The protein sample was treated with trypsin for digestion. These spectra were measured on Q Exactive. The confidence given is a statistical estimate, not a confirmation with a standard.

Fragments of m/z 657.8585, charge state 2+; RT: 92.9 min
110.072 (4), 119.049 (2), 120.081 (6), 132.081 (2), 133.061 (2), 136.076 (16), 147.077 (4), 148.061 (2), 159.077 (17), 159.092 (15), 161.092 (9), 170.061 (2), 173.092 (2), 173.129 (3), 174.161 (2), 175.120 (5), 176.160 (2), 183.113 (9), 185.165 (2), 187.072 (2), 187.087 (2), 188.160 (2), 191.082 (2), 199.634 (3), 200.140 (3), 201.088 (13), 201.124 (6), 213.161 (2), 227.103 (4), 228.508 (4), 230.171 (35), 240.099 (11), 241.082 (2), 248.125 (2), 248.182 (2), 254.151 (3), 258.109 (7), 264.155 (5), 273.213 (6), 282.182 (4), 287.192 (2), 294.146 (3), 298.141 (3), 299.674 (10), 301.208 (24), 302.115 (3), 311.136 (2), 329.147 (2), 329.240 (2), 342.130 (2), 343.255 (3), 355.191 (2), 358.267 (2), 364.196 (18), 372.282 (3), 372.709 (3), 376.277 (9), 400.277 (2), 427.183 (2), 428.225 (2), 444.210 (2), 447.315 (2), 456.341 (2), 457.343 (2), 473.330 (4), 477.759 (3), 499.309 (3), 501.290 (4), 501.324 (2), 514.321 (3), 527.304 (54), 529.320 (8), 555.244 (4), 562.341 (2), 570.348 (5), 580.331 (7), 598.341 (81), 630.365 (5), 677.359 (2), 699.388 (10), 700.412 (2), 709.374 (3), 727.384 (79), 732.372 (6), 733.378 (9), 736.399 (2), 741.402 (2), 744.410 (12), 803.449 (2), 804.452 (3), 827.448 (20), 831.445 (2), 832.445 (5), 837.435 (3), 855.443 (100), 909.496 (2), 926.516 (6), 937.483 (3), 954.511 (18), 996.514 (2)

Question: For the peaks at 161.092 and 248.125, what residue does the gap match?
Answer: That is a gap of 87.033, so it matches serine (S) (residue mass 87.032).

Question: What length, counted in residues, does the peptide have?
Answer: A total of 11 residues.

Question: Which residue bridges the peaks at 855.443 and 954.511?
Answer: gap=99.068; residue=valine (V); residue mass=99.068

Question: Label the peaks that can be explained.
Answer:
ion	m/z
y2 +AA	161.09
y3 +S	248.13
b1 +(tmt)-A	301.21
b3 +PE	527.30
b4 +A	598.34
b5 +E	727.38
b6 +Q	855.44
b7 +V	954.51
b4-18	580.33
b5-18	709.37
b6-18	837.44
b7-17	937.48
a1	273.21
a3	499.31
a4	570.35
a5	699.39
a6	827.45
a7	926.52
SA internal	159.08
EA-28 internal	173.09
LS-28 internal	173.13
LS-18 internal	183.11
VL-28 internal	185.17
EA internal	201.09
LS internal	201.12
VL internal	213.16
PE internal	227.10
EQ-18 internal	240.10
EQ internal	258.11
PEA internal	298.14
AEQ-18 internal	311.14
AEQ internal	329.15
PEAE internal	427.18
PEAEQ internal	555.24
cleaved tag	230.17

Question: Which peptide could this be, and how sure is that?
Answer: (tmt)-APEAEQVLSAA [almost certain]